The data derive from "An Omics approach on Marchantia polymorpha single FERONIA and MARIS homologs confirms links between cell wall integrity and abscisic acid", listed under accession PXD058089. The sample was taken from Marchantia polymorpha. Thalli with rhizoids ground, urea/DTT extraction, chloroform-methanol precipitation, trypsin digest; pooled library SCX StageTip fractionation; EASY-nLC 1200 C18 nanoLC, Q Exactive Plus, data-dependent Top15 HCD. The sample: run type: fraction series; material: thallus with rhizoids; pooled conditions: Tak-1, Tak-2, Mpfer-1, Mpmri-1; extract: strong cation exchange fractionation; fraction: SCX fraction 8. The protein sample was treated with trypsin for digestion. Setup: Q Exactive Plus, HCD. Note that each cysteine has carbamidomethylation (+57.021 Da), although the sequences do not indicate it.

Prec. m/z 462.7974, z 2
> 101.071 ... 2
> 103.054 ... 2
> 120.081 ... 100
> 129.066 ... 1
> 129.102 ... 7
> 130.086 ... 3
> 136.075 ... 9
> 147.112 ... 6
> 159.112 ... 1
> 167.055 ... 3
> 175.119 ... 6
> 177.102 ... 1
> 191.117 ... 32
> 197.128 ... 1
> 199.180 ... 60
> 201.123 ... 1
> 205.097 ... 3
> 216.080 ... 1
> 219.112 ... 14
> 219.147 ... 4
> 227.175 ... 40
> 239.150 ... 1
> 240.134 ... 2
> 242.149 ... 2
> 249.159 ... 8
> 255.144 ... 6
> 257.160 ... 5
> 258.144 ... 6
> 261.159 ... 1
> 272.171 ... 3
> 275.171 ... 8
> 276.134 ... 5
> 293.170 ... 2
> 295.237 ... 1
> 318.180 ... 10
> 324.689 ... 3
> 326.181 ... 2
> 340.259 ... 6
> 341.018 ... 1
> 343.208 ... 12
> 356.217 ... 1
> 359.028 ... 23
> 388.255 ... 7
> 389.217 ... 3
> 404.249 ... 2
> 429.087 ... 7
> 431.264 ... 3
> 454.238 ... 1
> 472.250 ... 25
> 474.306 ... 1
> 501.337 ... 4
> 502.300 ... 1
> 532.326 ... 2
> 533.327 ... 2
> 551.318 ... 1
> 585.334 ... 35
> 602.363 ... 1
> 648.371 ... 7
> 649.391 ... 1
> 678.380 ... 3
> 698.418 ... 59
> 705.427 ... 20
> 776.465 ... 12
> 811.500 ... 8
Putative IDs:
#1 LLLLEAPR | high
Modifications: none
Calculated mass: 923.5804 Da
Intensity explained: 43%
Bond coverage: 7 of 7
Organism: Marchantia polymorpha
Residues whose order the peaks leave open: none
Peak labels:
> 101.071 ... 2 = ?
> 103.054 ... 2 = ?
> 120.081 ... 100 = ?
> 129.066 ... 1 = ?
> 129.102 ... 7 = ?
> 130.086 ... 3 = ?
> 136.075 ... 9 = ?
> 147.112 ... 6 = ?
> 159.112 ... 1 = ?
> 167.055 ... 3 = ?
> 175.119 ... 6 = y1+
> 177.102 ... 1 = ?
> 191.117 ... 32 = ?
> 197.128 ... 1 = ?
> 199.180 ... 60 = a2+
> 201.123 ... 1 = ?
> 205.097 ... 3 = ?
> 216.080 ... 1 = ?
> 219.112 ... 14 = ?
> 219.147 ... 4 = ?
> 227.175 ... 40 = b2+
> 239.150 ... 1 = ?
> 240.134 ... 2 = ?
> 242.149 ... 2 = ?
> 249.159 ... 8 = ?
> 255.144 ... 6 = y2-NH3+
> 257.160 ... 5 = ?
> 258.144 ... 6 = ?
> 261.159 ... 1 = ?
> 272.171 ... 3 = y2+
> 275.171 ... 8 = ?
> 276.134 ... 5 = ?
> 293.170 ... 2 = y5++
> 295.237 ... 1 = ?
> 318.180 ... 10 = ?
> 324.689 ... 3 = ?
> 326.181 ... 2 = y3-NH3+
> 340.259 ... 6 = b3+
> 341.018 ... 1 = ?
> 343.208 ... 12 = y3+
> 356.217 ... 1 = internal LLE
> 359.028 ... 23 = ?
> 388.255 ... 7 = ?
> 389.217 ... 3 = ?
> 404.249 ... 2 = ?
> 429.087 ... 7 = ?
> 431.264 ... 3 = ?
> 454.238 ... 1 = y4-H2O+
> 472.250 ... 25 = y4+
> 474.306 ... 1 = ?
> 501.337 ... 4 = ?
> 502.300 ... 1 = ?
> 532.326 ... 2 = ?
> 533.327 ... 2 = ?
> 551.318 ... 1 = ?
> 585.334 ... 35 = y5+
> 602.363 ... 1 = ?
> 648.371 ... 7 = ?
> 649.391 ... 1 = ?
> 678.380 ... 3 = ?
> 698.418 ... 59 = y6+
> 705.427 ... 20 = ?
> 776.465 ... 12 = ?
> 811.500 ... 8 = y7+
Likely co-fragmented peptide: FAGFLLQK [z=2] - 147.112 y1+; 219.112 b2+; 275.171 y2+; 276.134 b3+; 388.255 y3+; 501.337 y4+; 705.427 y6+; 776.465 y7+